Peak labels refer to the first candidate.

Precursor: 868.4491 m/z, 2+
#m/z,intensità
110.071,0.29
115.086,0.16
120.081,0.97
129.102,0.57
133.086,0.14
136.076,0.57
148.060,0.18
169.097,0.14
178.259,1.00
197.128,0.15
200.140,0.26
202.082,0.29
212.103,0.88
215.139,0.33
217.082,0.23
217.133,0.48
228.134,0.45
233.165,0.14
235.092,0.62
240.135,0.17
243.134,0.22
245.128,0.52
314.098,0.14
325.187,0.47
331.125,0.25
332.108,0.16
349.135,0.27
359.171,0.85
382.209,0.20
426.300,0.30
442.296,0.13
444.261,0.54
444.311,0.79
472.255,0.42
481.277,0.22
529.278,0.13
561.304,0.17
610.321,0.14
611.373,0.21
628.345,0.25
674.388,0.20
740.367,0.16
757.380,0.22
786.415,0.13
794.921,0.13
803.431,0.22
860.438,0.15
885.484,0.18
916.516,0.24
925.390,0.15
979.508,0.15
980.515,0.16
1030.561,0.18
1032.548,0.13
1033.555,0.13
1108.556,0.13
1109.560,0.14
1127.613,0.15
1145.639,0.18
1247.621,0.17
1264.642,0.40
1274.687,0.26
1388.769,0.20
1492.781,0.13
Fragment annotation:
ion	m/z
imm(F)	120.081
int(PN)	212.103
b3	359.171
y2	235.092
a4	444.261
b2	245.128
a2	217.133
int(PNI)	325.187
int(NI)	228.134
b4	472.255
y11	1264.642
int(LE-28)	215.139
int(NS)	202.082
y3	349.135
int(NI-28)	200.140
b11	1274.687
b6	628.345
y3-18	331.125
y2-18	217.082
int(LE)	243.134
int(PNIGV)	481.277
int(PNIG)	382.209
y1	148.060
b10	1145.639
b8	885.484
y11-17	1247.621
y8 M+1	980.515
y3-17	332.108
b7-17	740.367
y8	979.508
int(PNIGVE)	610.321
y9 M+1	1109.560
b9 M+1	1033.555
b14-17(2+)	786.415
b5	529.278
b14(2+)	794.921
y9	1108.556
b9	1032.548
Proposed peptide: FPNIGVEKFLELNSE
Conf.: 99%
Modified residues: none
Chemical formula: C80H122N18O25
Precursor mass error: +0.5 ppm
Organism: Homo sapiens
Stretches of unproven order: F1-P2

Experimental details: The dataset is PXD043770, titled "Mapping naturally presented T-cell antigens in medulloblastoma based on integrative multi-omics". Biological source: Homo sapiens. Sample details: material: brain tumor tissue; clinical group: medulloblastoma; extract: HLA class II immunoprecipitation (Tü39 and L243). Undigested sample; no protease applied. The measurements used Orbitrap Fusion Lumos as the mass spectrometer and HCD for fragmentation.